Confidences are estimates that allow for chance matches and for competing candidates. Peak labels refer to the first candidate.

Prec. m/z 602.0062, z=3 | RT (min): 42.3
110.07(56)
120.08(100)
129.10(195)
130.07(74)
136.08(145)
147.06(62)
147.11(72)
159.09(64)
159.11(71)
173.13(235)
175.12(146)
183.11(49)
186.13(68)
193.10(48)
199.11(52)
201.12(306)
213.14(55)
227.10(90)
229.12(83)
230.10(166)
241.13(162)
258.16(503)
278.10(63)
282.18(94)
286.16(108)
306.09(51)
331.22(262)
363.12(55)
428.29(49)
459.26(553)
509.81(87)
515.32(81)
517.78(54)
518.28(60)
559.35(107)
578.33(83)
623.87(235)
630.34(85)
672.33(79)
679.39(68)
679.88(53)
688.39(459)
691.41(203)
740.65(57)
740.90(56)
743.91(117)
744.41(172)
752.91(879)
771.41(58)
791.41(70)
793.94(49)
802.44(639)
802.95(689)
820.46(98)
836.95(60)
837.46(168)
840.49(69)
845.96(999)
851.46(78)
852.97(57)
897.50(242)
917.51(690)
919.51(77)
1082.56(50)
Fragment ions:
y1 175.12
y2 331.22
y8 2+ 509.81
y9 2+ 559.35
y10 2+ 623.87
y11 2+ 688.39
y12 2+ 752.91
y13 2+ 802.44
y14 2+ 845.96
b2 201.12
b12 2+ 679.88
y12-H2O 2+ 743.91
y13-NH3 2+ 793.94
y14-H2O 2+ 836.95
b2-H2O 183.11
b3-H2O 282.18
a2 173.13
int(VE) 229.12
imm(F) 120.08
y12-H2O 2+ isotope 744.41
y13 2+ isotope 802.95
Putative IDs:
- LSVEEEVALFLKDRR (0.99)
Mods: none
Monoisotopic mass: 1802.9890 Da
Precursor mass error: +4.3 ppm
Explained intensity: 53%
Cleavages seen: 10 of 14
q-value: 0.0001
Species: Akkermansia muciniphila
Precursor neutral mass: 1802.997 Da

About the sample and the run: The biological material was derived from Akkermansia muciniphila ATCC BAA-835. Recorded for this sample: strain: MucT (ATCC BAA-835); material: cells; medium: basal medium; treatment: vehicle control; time: 21 h. Proteolysis: trypsin. Spectra from Orbitrap Exploris 480, fragmentation method HCD.